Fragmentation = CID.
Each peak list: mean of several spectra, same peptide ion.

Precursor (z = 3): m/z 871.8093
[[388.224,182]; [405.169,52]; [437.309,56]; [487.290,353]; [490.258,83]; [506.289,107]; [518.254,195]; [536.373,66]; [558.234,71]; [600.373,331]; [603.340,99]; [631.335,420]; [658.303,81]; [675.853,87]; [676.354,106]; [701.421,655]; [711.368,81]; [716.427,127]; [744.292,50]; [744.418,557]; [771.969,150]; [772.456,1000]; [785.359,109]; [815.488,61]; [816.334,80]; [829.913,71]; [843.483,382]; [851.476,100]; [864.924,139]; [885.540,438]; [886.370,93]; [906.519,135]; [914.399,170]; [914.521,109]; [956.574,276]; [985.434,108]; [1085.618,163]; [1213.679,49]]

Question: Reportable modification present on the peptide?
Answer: No, there is none to report.

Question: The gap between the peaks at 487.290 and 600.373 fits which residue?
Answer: A residue mass of 113.084, that of leucine or isoleucine (L/I), matches the observed gap of 113.083.

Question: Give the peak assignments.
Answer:
388.224  y3
487.290  y4
600.373  y5
701.421  y6
772.456  y7
885.540  y8
956.574  y9
1085.618  y10
1213.679  y11
405.169  b4
518.254  b5
631.335  b6
744.418  b7
843.483  b8
914.521  b9
490.258  a5
603.340  a6
716.427  a7
815.488  a8
437.309  PILI internal
536.373  PILIV internal

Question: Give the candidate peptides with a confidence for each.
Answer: SGYPILIVAEDIEQEALATLVVNR 99%

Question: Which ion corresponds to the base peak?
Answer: At m/z 772.456 the ion is y7, which denotes the last 7 residues (ATLVVNR), charge 1+.

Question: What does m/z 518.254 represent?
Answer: The identity of the m/z 518.254 peak is b5: the first 5 residues (SGYPI), charge 1+.

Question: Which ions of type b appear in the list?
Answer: b4, b5, b6, b7, b8 and b9.